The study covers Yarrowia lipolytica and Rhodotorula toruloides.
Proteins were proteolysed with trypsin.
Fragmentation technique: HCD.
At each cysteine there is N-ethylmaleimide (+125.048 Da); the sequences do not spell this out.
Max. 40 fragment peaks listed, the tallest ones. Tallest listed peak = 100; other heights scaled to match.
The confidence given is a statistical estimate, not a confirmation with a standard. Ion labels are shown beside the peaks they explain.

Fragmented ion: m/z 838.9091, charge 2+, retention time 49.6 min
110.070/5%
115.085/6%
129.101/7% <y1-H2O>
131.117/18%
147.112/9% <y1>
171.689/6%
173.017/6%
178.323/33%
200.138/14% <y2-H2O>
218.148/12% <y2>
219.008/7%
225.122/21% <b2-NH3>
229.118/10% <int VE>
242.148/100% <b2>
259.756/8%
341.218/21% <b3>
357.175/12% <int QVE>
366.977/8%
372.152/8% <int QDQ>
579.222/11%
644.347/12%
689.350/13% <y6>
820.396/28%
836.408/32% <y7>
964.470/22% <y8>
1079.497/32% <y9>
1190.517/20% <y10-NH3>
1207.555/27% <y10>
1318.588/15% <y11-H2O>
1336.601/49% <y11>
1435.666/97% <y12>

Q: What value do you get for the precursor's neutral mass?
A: The neutral mass is 1675.804 Da, from (m/z − 1.00728) × 2.

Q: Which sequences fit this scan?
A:
- IQVEQDQFNDELAK 99%

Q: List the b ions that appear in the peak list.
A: b2 and b3.